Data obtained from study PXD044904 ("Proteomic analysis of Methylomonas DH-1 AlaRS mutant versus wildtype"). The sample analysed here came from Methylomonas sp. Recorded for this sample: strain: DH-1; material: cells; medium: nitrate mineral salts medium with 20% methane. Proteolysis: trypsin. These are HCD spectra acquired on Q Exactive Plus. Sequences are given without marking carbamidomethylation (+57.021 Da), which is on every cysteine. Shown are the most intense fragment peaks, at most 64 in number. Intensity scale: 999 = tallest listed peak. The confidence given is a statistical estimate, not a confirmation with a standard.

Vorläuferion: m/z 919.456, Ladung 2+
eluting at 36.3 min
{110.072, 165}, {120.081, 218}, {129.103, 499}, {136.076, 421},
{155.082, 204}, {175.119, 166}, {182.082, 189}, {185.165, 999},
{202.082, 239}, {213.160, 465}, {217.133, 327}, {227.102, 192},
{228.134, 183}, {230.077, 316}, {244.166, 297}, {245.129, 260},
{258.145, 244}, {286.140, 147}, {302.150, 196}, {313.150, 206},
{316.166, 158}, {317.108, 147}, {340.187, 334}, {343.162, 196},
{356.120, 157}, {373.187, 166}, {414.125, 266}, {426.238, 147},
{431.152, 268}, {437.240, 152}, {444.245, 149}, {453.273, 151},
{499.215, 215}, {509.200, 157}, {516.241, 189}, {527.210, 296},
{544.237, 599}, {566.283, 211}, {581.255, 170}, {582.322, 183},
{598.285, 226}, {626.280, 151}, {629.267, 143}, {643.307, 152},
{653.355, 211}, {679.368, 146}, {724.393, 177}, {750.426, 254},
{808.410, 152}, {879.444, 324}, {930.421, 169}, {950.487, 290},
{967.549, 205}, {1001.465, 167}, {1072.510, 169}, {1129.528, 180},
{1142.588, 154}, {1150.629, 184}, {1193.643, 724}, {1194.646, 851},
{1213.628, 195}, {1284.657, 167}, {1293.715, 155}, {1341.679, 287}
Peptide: VISGSVLYGHEAAGPFAY
Confidence: 0.70
Fragment assignments: 182.082 -> y(1) | 213.160 -> b(2) | 444.245 -> b(5) | 1142.588 -> b(11) | 1213.628 -> b(12) | 1284.657 -> b(13) | 1341.679 -> b(14) | 426.238 -> b(5)-18 | 185.165 -> a(2) | 258.145 -> internal ISG | 302.150 -> internal GPF | 316.166 -> internal PFA | 373.187 -> internal AGPF | 110.072 -> imm(H) | 120.081 -> imm(F) | 136.076 -> imm(Y)